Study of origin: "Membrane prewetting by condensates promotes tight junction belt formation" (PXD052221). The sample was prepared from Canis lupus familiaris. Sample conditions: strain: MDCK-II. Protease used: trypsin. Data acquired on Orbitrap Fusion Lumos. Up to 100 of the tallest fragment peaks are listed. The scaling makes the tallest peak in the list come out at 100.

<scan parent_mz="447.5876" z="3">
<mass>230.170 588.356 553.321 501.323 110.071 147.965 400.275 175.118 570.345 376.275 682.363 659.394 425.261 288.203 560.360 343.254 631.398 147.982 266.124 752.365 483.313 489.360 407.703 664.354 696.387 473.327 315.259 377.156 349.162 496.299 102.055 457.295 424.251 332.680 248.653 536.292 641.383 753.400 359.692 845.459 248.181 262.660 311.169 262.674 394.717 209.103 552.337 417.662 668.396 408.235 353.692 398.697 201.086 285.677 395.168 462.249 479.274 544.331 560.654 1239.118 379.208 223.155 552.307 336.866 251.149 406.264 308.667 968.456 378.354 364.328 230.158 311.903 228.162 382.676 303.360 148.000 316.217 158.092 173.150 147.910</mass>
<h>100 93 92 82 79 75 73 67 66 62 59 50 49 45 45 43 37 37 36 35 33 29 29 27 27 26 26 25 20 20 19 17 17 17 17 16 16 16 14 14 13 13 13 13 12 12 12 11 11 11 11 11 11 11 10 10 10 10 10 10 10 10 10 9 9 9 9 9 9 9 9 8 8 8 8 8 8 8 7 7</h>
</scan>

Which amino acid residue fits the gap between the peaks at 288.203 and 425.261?
The separation is 137.058, consistent with histidine (H) at residue mass 137.059.

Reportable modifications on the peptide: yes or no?
Reportable modification: yes; a TMT 6/10/11-plex tag on the N-terminus.

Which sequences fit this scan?
[+229.1629]-LGTSAEGAHLR - high, 99%

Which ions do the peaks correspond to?
102.055 imm. E
110.071 imm. H
158.092 y1-NH3+
175.118 y1+
201.086 internal AE
209.103 internal AH
223.155 internal HL-CO
230.170 whole tag
248.653 y4++
251.149 internal HL
266.124 internal GAH
288.203 y2+
315.259 a1+
332.680 y6-H2O++
343.254 b1+
379.208 internal GAHL
395.168 internal EGAH
400.275 b2+
408.235 y3-NH3+
425.261 y3+
473.327 a3+
479.274 y4-NH3+
483.313 b3-H2O+
496.299 y4+
501.323 b3+
536.292 y5-NH3+
553.321 y5+
560.360 a4+
570.345 b4-H2O+
588.356 b4+
631.398 a5+
641.383 b5-H2O+
659.394 b5+
664.354 y6-H2O+
682.363 y6+
753.400 y7+
845.459 b7+

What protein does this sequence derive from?
Rab3 GTPase-activating protein catalytic subunit (RAB3GAP1, A0A8C0SFK0), residues 704 to 714 (not unique: other genes encoding it, 6).

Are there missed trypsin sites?
It has none.